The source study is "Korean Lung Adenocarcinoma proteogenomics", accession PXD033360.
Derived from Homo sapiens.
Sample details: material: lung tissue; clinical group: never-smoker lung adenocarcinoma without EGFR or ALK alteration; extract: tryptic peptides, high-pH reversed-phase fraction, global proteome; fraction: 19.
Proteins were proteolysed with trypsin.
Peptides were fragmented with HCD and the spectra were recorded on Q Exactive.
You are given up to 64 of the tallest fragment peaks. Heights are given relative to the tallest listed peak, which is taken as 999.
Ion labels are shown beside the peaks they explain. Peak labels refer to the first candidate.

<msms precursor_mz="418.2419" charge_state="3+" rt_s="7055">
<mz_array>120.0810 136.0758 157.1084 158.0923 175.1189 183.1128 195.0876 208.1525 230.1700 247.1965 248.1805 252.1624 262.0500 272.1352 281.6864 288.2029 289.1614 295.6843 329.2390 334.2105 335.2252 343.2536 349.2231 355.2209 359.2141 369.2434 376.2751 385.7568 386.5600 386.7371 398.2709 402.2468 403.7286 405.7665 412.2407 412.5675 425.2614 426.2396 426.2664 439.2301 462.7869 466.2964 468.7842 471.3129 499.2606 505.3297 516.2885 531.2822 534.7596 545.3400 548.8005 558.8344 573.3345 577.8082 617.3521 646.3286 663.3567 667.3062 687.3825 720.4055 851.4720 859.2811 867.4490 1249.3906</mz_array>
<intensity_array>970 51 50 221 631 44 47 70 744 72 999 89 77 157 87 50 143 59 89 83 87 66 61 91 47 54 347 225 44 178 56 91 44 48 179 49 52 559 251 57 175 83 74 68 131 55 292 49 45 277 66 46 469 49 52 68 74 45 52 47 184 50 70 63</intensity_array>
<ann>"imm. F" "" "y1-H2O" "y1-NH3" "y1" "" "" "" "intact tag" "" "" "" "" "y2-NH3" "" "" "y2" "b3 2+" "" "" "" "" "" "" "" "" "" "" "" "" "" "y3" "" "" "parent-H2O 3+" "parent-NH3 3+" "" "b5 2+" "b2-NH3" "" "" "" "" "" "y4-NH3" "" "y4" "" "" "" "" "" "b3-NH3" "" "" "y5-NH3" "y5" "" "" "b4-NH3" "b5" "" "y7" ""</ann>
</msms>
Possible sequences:
- (tmt)-RGFFNLNR (confidence 99%)
Calculated mass: 1251.7039 Da; Precursor mass error: -0.0 ppm; Share of listed intensity explained: 55%; Bond coverage: 6 of 7; Source protein: Unconventional myosin-XVIIIa (MYO18A, Q92614); Position in protein: 43-50; Species: Homo sapiens; Measured neutral mass: 1251.704 Da; Order taken from the database: G2-F3